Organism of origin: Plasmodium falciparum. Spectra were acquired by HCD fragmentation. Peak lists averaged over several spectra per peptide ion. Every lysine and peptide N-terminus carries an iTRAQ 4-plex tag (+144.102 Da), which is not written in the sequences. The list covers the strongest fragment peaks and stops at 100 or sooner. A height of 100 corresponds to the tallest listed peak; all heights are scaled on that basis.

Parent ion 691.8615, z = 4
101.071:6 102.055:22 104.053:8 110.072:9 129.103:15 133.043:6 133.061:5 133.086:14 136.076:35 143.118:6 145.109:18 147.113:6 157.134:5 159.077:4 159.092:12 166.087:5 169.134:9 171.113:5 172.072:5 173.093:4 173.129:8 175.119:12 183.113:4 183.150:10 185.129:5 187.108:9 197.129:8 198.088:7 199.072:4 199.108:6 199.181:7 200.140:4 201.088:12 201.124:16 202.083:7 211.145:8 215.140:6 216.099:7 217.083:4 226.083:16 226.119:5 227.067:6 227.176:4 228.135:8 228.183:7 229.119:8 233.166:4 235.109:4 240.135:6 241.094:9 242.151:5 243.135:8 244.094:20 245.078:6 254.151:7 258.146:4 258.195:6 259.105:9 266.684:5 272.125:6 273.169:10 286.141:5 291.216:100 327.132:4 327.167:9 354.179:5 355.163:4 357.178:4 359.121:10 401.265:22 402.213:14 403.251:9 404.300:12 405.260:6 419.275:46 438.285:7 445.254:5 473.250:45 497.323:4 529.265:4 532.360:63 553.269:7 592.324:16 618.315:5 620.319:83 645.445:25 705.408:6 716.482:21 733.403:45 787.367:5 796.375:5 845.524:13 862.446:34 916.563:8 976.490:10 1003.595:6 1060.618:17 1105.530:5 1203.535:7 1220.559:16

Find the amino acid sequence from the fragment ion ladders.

Precursor m/z 691.8615, charge 4+, neutral mass 2763.417 Da.

Here is the y series, read from the C-terminus and starting from water plus a proton (19.018):
y1 291.216: +272.198 = K(+144.10)
y2 419.275: +128.059 = Q
y3 532.360: +113.085 = L/I
y4 645.445: +113.085 = L/I
y5 716.482: +71.037 = A
y6 845.524: +129.042 = E
y7 916.563: +71.039 = A
y8 1003.595: +87.032 = S
y9 1060.618: +57.023 = G
MH+ minus the last y ion: 1703.81 = unidentified residues

b series (read from the N-terminus; start 1.007, a proton):
b1 273.169: +272.162 = Q with the terminal +144.10
b2 402.213: +129.044 = E
b3 473.250: +71.037 = A
b4 620.319: +147.069 = F
b5 733.403: +113.084 = L/I
b6 862.446: +129.043 = E
b7 976.490: +114.044 = N
b8 1105.530: +129.040 = E
b9 1220.559: +115.029 = D

Across the two ladders, b 1220.559 to the complement of y 1060.618: 484.25 = unidentified residues

Result: QEAFLENED[gap 484.25]GSAEALLQK, incomplete where a mass is shown. L stands for leucine or isoleucine, which have the same mass.

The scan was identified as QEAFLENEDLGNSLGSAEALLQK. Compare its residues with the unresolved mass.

LGNSL weighs 484.265, for the gap of 484.25.
Whole peptide: calculated 2763.417 Da, measured 2763.417.

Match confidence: almost certain, 99%
Labelled peaks:
immonium Q	101.07
immonium E	102.06
int LG-CO	143.12
whole tag	145.11
int AL-CO	157.13
int SA	159.08
int LG	171.11
int GN	172.07
int EA-CO	173.09
int SL-CO	173.13
int SL-H2O	183.11
int AL	185.13
int GSA-H2O	198.09
int LL-CO	199.18
int EA	201.09
int SL	201.12
int NS	202.08
int LE-CO	215.14
int GSA	216.10
int ED-CO	217.08
int EN-H2O	226.08
int ED-H2O	227.07
int LL	227.18
int DL	229.12
int SLG-H2O	240.14
int GNS-H2O	241.09
int LQ	242.15
int LE	243.14
int EN	244.09
int ED	245.08
int SLG	258.15
int GNS	259.11
y3++	266.68
int AEA	272.13
b1	273.17
int DLG	286.14
y1	291.22
int LEN	357.18
int NED	359.12
y2-H2O	401.27
b2	402.21
y2	419.28
a3	445.25
b3	473.25
y3	532.36
a4	592.32
b4	620.32
y4	645.45
a5	705.41
y5	716.48
b5	733.40
y6	845.52
b6	862.45
y7	916.56
b7	976.49
y8	1003.60
y9	1060.62
b8	1105.53
b9-NH3	1203.54
b9	1220.56